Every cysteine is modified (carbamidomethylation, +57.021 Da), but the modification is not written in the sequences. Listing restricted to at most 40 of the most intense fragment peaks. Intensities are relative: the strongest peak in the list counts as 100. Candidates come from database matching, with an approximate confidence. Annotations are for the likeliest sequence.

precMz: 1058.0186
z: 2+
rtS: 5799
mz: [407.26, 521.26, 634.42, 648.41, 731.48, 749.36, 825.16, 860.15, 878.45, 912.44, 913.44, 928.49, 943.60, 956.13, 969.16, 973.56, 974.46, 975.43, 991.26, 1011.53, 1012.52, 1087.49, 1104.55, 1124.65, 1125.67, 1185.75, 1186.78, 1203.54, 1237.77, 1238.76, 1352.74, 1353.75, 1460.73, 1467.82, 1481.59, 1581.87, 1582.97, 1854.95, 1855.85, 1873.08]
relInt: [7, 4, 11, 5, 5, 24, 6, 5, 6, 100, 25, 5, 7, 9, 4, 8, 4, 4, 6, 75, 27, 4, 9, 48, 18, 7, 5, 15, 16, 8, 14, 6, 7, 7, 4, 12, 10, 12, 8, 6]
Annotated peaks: 912.44 = y7+, 1011.53 = y8+, 1124.65 = y9+, 1012.52 = y8+ iso1, 913.44 = y7+ iso1, 749.36 = y6+, 1125.67 = y9+ iso1, 1237.77 = y10+, 1203.54 = b11+, 1352.74 = y11+, 1581.87 = y13+, 1854.95 = y16+, 634.42 = y5+, 1582.97 = y13+ iso1, 1104.55 = b10+, 1238.76 = y10+ iso1, 973.56 = b9-H2O+, 1855.85 = y16+ iso1, 1185.75 = b11-H2O+, 407.26 = y3+, 1467.82 = y12+, 1353.75 = y11+ iso1, 878.45 = b8+, 1186.78 = b11-H2O+ iso1, 648.41 = b6+, 731.48 = y6-H2O+, 521.26 = y4+, 1481.59 = b13+, 975.43 = y17-H2O++, 1087.49 = b10-NH3+
Hits:
- FLGSENDDLLVYDLNYPK (prob. 99%)
Elemental formula: C97H143N21O32
Calculated mass: 2114.0208 Da
Precursor error: +0.9 ppm
Bonds covered: 12 of 17
Protein match: DUF31 domain-containing protein (mhp414, Q600P1)
Taxon: Mesomycoplasma hyopneumoniae
Residues whose order the peaks leave open: F1-L2, G3-E5, Y16-K18

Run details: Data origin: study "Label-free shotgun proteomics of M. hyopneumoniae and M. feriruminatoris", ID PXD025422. Organisms in this study: Mesomycoplasma hyopneumoniae 232 and Mycoplasma feriruminatoris. Experimental condition: strain: 232; material: cells; medium: Hayflick medium without glucose with 0.5% sodium pyruvate; time: 48 h growth. Peptides were generated by digestion with trypsin. How were the spectra acquired? On LTQ Orbitrap Velos, using CID. Fragment tolerance: 0.5 m/z.